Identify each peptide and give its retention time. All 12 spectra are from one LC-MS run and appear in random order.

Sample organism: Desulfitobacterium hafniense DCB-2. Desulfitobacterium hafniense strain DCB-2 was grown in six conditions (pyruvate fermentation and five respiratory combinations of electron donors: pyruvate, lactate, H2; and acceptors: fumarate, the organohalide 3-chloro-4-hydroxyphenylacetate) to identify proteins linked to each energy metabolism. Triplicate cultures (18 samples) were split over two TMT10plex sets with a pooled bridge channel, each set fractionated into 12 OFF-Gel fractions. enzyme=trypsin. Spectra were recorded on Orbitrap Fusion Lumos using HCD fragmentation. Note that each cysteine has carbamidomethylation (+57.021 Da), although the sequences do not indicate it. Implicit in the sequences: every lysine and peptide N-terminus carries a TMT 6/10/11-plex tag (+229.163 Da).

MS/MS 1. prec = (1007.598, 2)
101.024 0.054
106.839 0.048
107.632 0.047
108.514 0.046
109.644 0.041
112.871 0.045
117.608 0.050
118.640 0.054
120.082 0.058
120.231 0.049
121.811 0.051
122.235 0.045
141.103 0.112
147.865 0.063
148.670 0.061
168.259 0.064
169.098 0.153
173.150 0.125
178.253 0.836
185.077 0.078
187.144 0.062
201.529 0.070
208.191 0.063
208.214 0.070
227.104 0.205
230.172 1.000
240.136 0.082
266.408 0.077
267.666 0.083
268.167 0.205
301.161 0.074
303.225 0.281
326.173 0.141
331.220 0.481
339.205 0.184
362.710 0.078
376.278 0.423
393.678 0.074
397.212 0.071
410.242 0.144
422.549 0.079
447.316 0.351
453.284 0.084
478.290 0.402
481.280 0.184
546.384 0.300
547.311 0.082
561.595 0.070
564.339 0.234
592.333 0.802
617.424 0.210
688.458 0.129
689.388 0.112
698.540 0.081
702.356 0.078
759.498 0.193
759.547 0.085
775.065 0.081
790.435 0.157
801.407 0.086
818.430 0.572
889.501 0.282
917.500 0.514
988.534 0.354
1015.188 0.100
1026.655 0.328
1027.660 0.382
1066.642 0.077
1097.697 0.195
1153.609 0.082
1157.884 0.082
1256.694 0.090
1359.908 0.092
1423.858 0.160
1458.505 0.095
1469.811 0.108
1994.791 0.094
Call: TFNPEVAPAVAAAVAK - confident
Peak annotations: 120.082 -> F immonium; 141.103 -> AP-CO internal; 169.098 -> AP internal; 227.104 -> PE internal; 230.172 -> cleaved tag; 240.136 -> APA internal; 268.167 -> VAP internal; 303.225 -> a1; 326.173 -> PEV internal; 331.220 -> b1; 339.205 -> VAPA internal; 376.278 -> y1; 397.212 -> PEVA internal; 410.242 -> PAVAA internal; 447.316 -> y2; 478.290 -> b2; 481.280 -> PAVAAA internal; 546.384 -> y3; 564.339 -> a3; 592.333 -> b3; 617.424 -> y4; 688.458 -> y5; 689.388 -> b4; 759.498 -> y6; 790.435 -> a5; 801.407 -> b5-NH3; 818.430 -> b5; 889.501 -> a6; 917.500 -> b6; 988.534 -> b7; 1026.655 -> y9; 1027.660 -> y9 13C; 1097.697 -> y10
Recorded at 102.0 min

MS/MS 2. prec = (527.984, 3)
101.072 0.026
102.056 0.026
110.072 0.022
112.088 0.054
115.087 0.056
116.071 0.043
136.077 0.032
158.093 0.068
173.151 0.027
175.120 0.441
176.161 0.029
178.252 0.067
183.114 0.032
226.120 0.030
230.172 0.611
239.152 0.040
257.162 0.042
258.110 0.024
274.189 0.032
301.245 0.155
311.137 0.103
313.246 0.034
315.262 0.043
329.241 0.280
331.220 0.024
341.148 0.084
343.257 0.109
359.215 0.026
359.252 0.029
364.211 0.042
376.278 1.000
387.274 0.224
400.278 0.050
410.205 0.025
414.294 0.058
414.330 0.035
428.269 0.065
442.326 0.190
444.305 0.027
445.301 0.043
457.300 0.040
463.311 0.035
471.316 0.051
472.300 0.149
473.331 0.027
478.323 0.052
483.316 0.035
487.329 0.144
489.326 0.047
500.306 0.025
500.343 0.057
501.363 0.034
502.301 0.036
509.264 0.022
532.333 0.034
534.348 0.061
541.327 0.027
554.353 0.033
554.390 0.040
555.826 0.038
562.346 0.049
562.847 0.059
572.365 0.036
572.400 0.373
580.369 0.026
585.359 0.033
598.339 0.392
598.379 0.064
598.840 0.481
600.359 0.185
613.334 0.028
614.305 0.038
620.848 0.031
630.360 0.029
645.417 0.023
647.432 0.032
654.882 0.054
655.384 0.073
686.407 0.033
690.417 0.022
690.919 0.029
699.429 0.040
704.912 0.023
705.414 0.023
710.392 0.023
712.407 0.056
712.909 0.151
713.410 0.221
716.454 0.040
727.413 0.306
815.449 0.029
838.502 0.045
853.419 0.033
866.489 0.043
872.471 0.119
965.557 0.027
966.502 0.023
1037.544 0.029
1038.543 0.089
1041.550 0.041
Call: LQ[+0.9840]QVRPQDIVR - fairly confident
Peak annotations: 101.072 -> Q immonium; 112.088 -> R-NH3 immonium; 158.093 -> y1-NH3; 175.120 -> y1; 230.172 -> cleaved tag; 257.162 -> y2-NH3; 274.189 -> y2; 315.262 -> a1; 341.148 -> PQD internal; 343.257 -> b1; 364.211 -> y6²⁺; 387.274 -> y3; 428.269 -> b5²⁺; 444.305 -> a2; 472.300 -> b2; 502.301 -> y4; 555.826 -> y9²⁺; 572.365 -> a3; 598.339 -> b8²⁺; 598.840 -> b8²⁺ 13C; 600.359 -> b3; 613.334 -> y5-NH3; 630.360 -> y5; 654.882 -> b9²⁺; 655.384 -> b9²⁺ 13C; 699.429 -> b4; 710.392 -> y6-NH3; 727.413 -> y6; 838.502 -> b5-NH3; 866.489 -> y7-NH3; 965.557 -> y8-NH3
Recorded at 75.7 min

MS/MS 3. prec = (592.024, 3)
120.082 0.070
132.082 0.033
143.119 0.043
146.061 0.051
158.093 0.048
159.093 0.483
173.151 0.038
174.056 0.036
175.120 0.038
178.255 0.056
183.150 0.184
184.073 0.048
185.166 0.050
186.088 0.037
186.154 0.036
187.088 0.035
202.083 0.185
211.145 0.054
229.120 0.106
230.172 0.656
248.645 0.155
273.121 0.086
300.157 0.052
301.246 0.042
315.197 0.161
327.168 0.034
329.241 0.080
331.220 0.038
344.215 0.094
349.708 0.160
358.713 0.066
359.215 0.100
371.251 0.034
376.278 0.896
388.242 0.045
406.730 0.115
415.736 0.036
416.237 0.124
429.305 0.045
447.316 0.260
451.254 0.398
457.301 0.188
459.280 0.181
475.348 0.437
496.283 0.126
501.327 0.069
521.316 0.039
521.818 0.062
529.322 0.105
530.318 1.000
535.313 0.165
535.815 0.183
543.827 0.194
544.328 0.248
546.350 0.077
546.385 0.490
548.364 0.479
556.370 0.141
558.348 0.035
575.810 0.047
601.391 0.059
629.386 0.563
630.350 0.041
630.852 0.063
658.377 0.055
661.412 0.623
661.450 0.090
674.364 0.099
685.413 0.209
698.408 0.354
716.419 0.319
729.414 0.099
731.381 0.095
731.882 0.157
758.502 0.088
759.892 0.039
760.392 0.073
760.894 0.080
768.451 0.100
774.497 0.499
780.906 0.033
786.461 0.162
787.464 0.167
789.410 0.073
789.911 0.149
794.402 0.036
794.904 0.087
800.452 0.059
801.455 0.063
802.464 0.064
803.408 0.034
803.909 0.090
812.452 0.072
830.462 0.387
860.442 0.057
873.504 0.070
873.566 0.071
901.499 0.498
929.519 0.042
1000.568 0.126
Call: GTAAVSNAVIDAVK - confident
Peak annotations: 158.093 -> NA-CO internal; 184.073 -> SN-H2O internal; 186.088 -> NA internal; 202.083 -> SN internal; 229.120 -> ID internal; 230.172 -> cleaved tag; 273.121 -> SNA internal; 300.157 -> IDA internal; 376.278 -> y1; 388.242 -> b2; 459.280 -> b3; 475.348 -> y2; 521.316 -> y8-NH3²⁺; 530.318 -> b4; 546.385 -> y3; 601.391 -> a5; 629.386 -> b5; 661.412 -> y4; 698.408 -> b6-H2O; 716.419 -> b6; 774.497 -> y5; 802.464 -> a7; 812.452 -> b7-H2O; 830.462 -> b7; 873.504 -> a8; 873.566 -> y6; 901.499 -> b8; 1000.568 -> b9
Recorded at 91.3 min

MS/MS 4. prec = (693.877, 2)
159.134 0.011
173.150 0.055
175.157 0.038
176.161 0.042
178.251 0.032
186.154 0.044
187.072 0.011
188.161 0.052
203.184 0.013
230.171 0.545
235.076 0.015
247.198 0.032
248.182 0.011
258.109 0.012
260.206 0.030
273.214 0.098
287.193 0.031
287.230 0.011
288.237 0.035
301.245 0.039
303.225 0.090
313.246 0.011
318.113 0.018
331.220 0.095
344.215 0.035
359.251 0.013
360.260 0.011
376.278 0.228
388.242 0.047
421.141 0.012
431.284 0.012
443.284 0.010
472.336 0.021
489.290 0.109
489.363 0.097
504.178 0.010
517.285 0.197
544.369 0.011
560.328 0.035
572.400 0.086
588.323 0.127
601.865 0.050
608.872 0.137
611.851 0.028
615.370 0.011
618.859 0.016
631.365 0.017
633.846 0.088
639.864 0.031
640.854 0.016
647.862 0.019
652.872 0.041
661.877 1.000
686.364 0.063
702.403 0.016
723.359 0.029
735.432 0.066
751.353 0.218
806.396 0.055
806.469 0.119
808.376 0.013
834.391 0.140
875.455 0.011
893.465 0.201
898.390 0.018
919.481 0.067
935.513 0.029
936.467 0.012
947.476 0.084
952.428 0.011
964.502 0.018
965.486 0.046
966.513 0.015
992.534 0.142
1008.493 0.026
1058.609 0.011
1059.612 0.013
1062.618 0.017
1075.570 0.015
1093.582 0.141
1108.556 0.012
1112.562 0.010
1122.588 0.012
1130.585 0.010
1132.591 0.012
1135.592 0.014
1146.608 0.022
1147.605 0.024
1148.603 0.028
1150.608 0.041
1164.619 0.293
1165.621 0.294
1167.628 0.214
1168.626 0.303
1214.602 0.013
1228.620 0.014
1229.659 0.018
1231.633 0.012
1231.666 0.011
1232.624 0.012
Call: TGEAM[+31.9898]M[+15.9949]IK - fairly confident
Peak annotations: 230.171 -> cleaved tag; 303.225 -> a1; 331.220 -> b1; 359.251 -> y1-NH3; 376.278 -> y1; 388.242 -> b2; 472.336 -> y2-NH3; 489.290 -> a3; 489.363 -> y2; 517.285 -> b3; 560.328 -> a4; 572.400 -> y3-CH4SO; 588.323 -> b4; 661.877 -> p-CH4SO²⁺; 723.359 -> a5; 735.432 -> y4-CH4SO; 751.353 -> b5; 806.469 -> y5-CH4SO; 834.391 -> b6-CH4SO; 898.390 -> b6; 935.513 -> y6-CH4SO; 947.476 -> b7-CH4SO; 992.534 -> y7-CH4SO
Recorded at 60.3 min

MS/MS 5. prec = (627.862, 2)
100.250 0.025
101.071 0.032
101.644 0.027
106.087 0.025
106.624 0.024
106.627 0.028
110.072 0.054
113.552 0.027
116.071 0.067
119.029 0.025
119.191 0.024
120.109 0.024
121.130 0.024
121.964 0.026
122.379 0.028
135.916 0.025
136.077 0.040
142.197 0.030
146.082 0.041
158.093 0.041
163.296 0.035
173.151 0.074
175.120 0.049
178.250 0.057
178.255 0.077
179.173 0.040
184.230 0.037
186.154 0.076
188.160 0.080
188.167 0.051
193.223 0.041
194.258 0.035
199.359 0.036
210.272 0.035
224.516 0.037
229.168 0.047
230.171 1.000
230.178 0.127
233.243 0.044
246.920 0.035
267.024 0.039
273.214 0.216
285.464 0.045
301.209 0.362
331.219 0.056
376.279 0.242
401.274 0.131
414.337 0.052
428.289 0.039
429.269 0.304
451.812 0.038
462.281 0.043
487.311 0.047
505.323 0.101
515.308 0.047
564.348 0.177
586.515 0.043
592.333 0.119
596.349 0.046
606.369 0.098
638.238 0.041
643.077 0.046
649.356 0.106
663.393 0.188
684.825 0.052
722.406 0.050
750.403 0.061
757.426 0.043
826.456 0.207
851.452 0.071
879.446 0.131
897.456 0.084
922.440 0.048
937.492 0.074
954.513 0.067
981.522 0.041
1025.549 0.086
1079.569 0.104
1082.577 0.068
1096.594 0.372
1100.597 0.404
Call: AQYGTEK - confident
Peak annotations: 101.071 -> Q immonium; 136.077 -> Y immonium; 230.171 -> cleaved tag; 273.214 -> a1; 301.209 -> b1; 376.279 -> y1; 401.274 -> a2; 429.269 -> b2; 487.311 -> y2-H2O; 505.323 -> y2; 592.333 -> b3; 606.369 -> y3; 649.356 -> b4; 663.393 -> y4; 722.406 -> a5; 750.403 -> b5; 826.456 -> y5; 851.452 -> a6; 879.446 -> b6; 937.492 -> y6-NH3; 954.513 -> y6
Recorded at 54.3 min

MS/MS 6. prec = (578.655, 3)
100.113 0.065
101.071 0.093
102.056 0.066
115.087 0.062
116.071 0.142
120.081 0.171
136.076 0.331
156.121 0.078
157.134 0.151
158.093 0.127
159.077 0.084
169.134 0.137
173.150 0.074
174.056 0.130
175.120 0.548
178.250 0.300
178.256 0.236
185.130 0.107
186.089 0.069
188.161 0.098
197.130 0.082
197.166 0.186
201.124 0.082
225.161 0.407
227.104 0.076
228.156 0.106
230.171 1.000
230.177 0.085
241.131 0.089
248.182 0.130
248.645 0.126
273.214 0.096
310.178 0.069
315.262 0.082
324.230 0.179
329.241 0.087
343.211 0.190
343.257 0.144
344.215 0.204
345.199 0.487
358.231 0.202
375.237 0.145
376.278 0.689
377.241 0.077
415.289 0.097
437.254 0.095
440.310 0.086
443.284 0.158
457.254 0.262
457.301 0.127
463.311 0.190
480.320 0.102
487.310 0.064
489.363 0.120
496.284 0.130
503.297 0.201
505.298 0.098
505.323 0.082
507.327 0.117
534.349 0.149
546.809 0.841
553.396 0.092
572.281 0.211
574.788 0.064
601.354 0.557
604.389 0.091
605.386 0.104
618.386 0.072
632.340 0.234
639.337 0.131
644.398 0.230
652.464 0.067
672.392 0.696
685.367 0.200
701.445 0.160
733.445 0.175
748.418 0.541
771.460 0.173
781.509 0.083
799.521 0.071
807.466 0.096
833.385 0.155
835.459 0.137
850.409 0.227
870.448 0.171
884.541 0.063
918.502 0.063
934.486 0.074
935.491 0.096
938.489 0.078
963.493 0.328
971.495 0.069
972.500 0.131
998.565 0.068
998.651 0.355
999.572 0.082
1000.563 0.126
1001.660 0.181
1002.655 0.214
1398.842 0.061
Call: QVSGAVLW[+31.9898]EQSIR - fairly confident
Peak annotations: 101.071 -> Q immonium; 102.056 -> E immonium; 158.093 -> y1-NH3; 175.120 -> y1; 230.171 -> cleaved tag; 358.231 -> b1; 375.237 -> y3; 457.301 -> b2; 503.297 -> y4; 601.354 -> b4; 632.340 -> y5; 639.337 -> y11²⁺; 644.398 -> a5; 672.392 -> b5; 771.460 -> b6; 833.385 -> y6-NH3; 850.409 -> y6; 884.541 -> b7; 963.493 -> y7
Recorded at 86.6 min

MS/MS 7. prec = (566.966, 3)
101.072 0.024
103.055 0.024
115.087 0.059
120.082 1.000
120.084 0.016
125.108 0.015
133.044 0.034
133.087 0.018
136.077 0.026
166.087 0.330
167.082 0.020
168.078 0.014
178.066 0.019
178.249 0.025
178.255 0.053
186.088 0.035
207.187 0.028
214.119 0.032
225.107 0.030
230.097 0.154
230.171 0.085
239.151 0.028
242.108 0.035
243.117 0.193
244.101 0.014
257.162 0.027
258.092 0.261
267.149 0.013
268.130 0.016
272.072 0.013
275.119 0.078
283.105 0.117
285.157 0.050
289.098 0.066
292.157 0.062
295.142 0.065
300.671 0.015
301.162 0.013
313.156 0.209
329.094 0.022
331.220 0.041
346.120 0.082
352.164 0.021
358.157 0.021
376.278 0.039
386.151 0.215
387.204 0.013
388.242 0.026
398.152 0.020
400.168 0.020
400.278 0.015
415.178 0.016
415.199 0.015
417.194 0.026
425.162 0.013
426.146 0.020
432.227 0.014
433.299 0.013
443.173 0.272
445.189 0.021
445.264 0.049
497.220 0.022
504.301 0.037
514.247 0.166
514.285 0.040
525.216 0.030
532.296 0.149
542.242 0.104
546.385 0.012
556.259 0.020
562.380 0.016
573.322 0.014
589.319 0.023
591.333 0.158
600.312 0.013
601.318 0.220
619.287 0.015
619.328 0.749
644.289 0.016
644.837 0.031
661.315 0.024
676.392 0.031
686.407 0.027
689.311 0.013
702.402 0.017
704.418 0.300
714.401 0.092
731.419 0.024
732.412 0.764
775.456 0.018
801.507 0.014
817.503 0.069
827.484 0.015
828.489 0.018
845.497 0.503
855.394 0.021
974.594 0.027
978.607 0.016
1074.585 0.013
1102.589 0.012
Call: TGGSSLLPCQGVFF - confident
Peak annotations: 101.072 -> Q immonium; 120.082 -> F immonium; 133.044 -> C(cam) immonium; 166.087 -> y1; 186.088 -> QG internal; 230.097 -> PC-CO internal; 230.171 -> cleaved tag; 258.092 -> PC internal; 285.157 -> QGV internal; 289.098 -> CQ internal; 313.156 -> y2; 331.220 -> b1; 346.120 -> CQG internal; 386.151 -> PCQ internal; 388.242 -> b2; 432.227 -> QGVF internal; 443.173 -> PCQG internal; 445.189 -> CQGV internal; 445.264 -> b3; 504.301 -> a4; 514.285 -> b4-H2O; 532.296 -> b4; 542.242 -> PCQGV internal; 591.333 -> a5; 601.318 -> b5-H2O; 619.328 -> b5; 689.311 -> PCQGVF internal; 704.418 -> a6; 714.401 -> b6-H2O; 732.412 -> b6; 817.503 -> a7; 827.484 -> b7-H2O; 845.497 -> b7; 1074.585 -> a9; 1102.589 -> b9
Recorded at 120.2 min

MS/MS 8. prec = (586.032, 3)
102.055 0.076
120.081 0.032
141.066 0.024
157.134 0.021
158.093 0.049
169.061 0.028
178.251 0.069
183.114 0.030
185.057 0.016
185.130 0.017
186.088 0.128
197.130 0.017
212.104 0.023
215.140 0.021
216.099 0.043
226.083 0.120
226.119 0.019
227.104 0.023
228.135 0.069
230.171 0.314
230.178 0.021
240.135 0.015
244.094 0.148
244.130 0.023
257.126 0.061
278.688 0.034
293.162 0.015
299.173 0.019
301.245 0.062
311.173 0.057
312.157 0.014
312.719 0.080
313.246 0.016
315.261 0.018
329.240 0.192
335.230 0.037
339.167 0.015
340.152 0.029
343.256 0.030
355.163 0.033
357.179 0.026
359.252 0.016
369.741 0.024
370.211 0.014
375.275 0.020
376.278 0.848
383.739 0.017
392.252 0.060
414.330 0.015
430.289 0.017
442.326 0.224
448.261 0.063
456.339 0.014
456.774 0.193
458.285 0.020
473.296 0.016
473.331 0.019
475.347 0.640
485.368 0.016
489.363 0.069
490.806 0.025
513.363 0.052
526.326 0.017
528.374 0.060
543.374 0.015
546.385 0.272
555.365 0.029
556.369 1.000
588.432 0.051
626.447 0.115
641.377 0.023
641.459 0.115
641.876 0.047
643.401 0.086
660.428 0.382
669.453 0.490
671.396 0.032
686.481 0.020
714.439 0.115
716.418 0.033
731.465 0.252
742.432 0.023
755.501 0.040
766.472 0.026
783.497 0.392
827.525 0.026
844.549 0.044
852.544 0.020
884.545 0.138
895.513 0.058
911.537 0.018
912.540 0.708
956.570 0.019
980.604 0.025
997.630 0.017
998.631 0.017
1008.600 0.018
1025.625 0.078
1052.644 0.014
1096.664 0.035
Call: VLNINELANAVK - confident
Peak annotations: 102.055 -> E immonium; 157.134 -> LA-CO internal; 158.093 -> AN-CO internal; 185.130 -> LA internal; 186.088 -> AN internal; 216.099 -> NE-CO internal; 226.083 -> NE-H2O internal; 228.135 -> LN internal; 230.171 -> cleaved tag; 244.094 -> NE internal; 257.126 -> ANA internal; 299.173 -> LAN internal; 301.245 -> a1; 329.240 -> b1; 339.167 -> INE-H2O internal; 357.179 -> INE internal; 359.252 -> y1-NH3; 370.211 -> LANA internal; 376.278 -> y1; 414.330 -> a2; 442.326 -> b2; 475.347 -> y2; 528.374 -> a3; 546.385 -> y3; 556.369 -> b3; 641.459 -> a4; 643.401 -> y4-NH3; 660.428 -> y4; 669.453 -> b4; 731.465 -> y5; 755.501 -> a5; 766.472 -> b5-NH3; 783.497 -> b5; 827.525 -> y6-NH3; 844.549 -> y6; 884.545 -> a6; 895.513 -> b6-NH3; 912.540 -> b6; 956.570 -> y7-NH3; 997.630 -> a7; 998.631 -> a7 13C; 1008.600 -> b7-NH3; 1025.625 -> b7; 1096.664 -> b8
Recorded at 109.5 min

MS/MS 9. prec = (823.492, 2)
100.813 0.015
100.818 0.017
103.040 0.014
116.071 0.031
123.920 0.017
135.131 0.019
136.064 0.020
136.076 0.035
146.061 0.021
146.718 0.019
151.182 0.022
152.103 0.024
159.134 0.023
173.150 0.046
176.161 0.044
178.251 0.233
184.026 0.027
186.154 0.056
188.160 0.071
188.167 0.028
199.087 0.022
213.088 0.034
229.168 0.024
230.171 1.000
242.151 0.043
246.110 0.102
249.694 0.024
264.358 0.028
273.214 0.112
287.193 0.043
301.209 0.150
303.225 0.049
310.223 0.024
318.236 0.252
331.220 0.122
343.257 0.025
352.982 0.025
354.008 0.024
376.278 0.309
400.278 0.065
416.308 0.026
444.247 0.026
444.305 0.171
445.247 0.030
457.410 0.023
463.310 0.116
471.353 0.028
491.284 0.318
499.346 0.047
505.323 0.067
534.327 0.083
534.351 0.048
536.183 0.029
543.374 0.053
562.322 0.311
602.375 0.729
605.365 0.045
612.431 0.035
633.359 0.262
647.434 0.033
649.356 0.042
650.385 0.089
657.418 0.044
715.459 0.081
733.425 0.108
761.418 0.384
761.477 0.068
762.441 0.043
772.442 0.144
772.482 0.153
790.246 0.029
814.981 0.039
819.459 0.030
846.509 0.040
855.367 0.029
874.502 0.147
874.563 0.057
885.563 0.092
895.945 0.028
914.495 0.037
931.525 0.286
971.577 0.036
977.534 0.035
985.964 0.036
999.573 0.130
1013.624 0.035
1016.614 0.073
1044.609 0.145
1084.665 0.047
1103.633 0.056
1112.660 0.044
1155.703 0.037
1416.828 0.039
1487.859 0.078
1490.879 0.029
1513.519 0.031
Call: AW[+3.9949]AAQLGLPEK - fairly confident
Peak annotations: 230.171 -> cleaved tag; 242.151 -> QL internal; 273.214 -> a1; 301.209 -> b1; 376.278 -> y1; 491.284 -> b2; 505.323 -> y2; 534.327 -> a3; 562.322 -> b3; 602.375 -> y3; 605.365 -> a4; 633.359 -> b4; 715.459 -> y4; 733.425 -> a5; 761.418 -> b5; 772.482 -> y5; 814.981 -> p-NH3²⁺; 846.509 -> a6; 874.502 -> b6; 885.563 -> y6; 914.495 -> b7-NH3; 931.525 -> b7; 1013.624 -> y7; 1016.614 -> a8; 1044.609 -> b8; 1084.665 -> y8; 1155.703 -> y9
Recorded at 94.3 min

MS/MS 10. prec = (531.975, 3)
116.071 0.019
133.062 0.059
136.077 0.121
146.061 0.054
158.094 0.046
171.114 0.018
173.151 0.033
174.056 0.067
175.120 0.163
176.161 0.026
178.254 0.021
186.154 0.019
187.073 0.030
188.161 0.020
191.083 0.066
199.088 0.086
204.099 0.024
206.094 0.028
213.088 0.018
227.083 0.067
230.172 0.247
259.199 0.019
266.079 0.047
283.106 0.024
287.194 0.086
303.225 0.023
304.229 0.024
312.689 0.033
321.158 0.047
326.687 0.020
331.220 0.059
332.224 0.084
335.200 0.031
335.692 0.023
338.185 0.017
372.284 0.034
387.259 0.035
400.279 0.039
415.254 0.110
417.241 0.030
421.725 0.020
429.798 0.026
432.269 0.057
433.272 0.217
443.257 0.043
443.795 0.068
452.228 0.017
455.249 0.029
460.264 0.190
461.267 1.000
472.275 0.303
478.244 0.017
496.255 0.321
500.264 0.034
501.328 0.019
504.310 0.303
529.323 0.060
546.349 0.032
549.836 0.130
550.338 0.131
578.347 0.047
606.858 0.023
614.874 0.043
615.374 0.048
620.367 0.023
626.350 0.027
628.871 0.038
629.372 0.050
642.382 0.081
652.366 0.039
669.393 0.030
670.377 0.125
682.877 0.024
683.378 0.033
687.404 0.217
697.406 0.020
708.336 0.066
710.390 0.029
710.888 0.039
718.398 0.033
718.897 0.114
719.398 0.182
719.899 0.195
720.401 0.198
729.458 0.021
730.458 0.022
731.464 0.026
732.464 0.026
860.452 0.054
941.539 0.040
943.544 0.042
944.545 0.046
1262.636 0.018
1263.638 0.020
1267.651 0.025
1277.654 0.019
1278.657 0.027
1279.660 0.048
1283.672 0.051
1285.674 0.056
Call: GIQ[+0.9840]KPDGTYR - confident
Peak annotations: 136.077 -> Y immonium; 158.094 -> y1-NH3; 175.120 -> y1; 230.172 -> cleaved tag; 259.199 -> a1; 287.194 -> b1; 321.158 -> y2-NH3; 338.185 -> y2; 372.284 -> a2; 400.279 -> b2; 443.795 -> b4²⁺; 478.244 -> y4-H2O; 496.255 -> y4; 501.328 -> a3; 529.323 -> b3; 549.836 -> b6²⁺; 550.338 -> b6²⁺ 13C; 578.347 -> b7²⁺; 628.871 -> b8²⁺; 629.372 -> b8²⁺ 13C; 708.336 -> y6
Recorded at 61.7 min

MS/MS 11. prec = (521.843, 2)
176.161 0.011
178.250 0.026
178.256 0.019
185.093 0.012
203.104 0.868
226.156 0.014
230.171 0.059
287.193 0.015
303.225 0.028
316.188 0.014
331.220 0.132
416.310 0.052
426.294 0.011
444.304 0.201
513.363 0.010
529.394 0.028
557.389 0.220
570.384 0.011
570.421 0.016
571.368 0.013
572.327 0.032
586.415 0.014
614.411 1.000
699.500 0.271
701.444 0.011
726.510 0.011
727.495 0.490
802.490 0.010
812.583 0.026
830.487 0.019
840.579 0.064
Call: TLLGIIPS - confident
Peak annotations: 185.093 -> y2-H2O; 203.104 -> y2; 230.171 -> cleaved tag; 303.225 -> a1; 316.188 -> y3; 331.220 -> b1; 416.310 -> a2; 426.294 -> b2-H2O; 444.304 -> b2; 529.394 -> a3; 557.389 -> b3; 586.415 -> a4; 614.411 -> b4; 699.500 -> a5; 727.495 -> b5; 812.583 -> a6; 840.579 -> b6
Recorded at 119.5 min

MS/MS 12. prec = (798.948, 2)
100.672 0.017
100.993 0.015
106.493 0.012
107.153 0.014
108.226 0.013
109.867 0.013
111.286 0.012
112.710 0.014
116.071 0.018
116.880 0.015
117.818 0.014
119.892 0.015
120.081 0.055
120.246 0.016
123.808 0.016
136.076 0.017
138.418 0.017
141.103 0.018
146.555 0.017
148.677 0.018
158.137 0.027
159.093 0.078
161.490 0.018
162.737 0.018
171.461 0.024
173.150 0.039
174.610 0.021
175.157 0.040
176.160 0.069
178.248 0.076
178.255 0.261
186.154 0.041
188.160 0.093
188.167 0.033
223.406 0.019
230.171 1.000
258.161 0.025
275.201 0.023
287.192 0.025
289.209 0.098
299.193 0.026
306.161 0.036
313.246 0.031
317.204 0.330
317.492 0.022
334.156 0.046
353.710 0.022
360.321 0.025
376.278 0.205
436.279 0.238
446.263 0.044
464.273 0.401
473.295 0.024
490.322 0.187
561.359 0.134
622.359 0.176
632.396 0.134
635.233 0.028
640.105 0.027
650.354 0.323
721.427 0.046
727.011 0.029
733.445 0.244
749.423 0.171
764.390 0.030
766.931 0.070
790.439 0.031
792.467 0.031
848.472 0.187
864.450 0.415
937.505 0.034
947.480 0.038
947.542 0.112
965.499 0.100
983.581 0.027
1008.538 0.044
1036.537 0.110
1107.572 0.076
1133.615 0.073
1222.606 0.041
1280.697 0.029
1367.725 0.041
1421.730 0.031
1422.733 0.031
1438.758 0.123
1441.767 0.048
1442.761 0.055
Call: SFWVDTAANK - confident
Peak annotations: 120.081 -> F immonium; 159.093 -> W immonium; 230.171 -> cleaved tag; 289.209 -> a1; 306.161 -> FW-CO internal; 317.204 -> b1; 334.156 -> FW internal; 376.278 -> y1; 436.279 -> a2; 446.263 -> b2-H2O; 464.273 -> b2; 473.295 -> y2-NH3; 490.322 -> y2; 561.359 -> y3; 622.359 -> a3; 632.396 -> y4; 650.354 -> b3; 721.427 -> a4; 733.445 -> y5; 749.423 -> b4; 790.439 -> p-NH3²⁺; 848.472 -> y6; 864.450 -> b5; 937.505 -> a6; 947.480 -> b6-H2O; 947.542 -> y7; 965.499 -> b6; 1008.538 -> a7; 1036.537 -> b7; 1107.572 -> b8; 1133.615 -> y8; 1280.697 -> y9
Recorded at 89.7 min